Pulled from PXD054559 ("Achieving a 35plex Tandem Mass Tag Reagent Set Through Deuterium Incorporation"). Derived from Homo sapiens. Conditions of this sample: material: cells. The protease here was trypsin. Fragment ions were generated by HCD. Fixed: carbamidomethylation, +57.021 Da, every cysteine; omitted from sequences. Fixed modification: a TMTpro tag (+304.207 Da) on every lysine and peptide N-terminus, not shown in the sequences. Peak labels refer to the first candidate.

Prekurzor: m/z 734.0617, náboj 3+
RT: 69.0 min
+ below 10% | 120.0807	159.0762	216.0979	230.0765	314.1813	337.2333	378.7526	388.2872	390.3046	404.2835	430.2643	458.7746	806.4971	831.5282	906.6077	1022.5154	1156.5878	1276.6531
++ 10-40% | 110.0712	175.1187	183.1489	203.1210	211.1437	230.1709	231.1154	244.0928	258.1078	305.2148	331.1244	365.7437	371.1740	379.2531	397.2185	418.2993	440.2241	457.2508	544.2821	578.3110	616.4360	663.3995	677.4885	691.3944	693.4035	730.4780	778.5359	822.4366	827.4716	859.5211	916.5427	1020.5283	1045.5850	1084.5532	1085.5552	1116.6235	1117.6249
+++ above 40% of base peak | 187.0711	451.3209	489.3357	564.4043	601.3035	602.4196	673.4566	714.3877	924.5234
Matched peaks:
  175.1187 y1 +R
  457.2508 y5
  544.2821 y6 +S
  601.3035 y7 +G
  714.3877 y8 +L
  827.4716 y9 +L
  924.5234 y10 +P
  1084.5532 y11 +C
  418.2993 b1 +L
  489.3357 b2 +A
  602.4196 b3 +L
  673.4566 b4 +A
  730.4780 b5 +G
  859.5211 b6 +E
  916.5427 b7 +G
  1045.5850 b8 +E
  1116.6235 b9 +A
  1276.6531 b10 +C
  440.2241 y5-NH3
  390.3046 a1
  831.5282 a6
  159.0762 internal GE-CO
  183.1489 internal PL-CO
  187.0711 internal GE
  211.1437 internal PL
  244.0928 internal GEG
  258.1078 internal AGE
  371.1740 internal CPL
  305.2148 tag ion
  1085.5552 y11 isotope
  1117.6249 b9 isotope
Hits: {"LALAGEGEACPLLGSPGAGR": "very high, 99%"}
Modified residues: only the fixed ones | Mass error: -0.4 ppm | Explained intensity: 62% | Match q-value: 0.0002 | Species: Homo sapiens | Measured neutral mass: 2199.163 Da | Order not shown by the fragments: P16-G19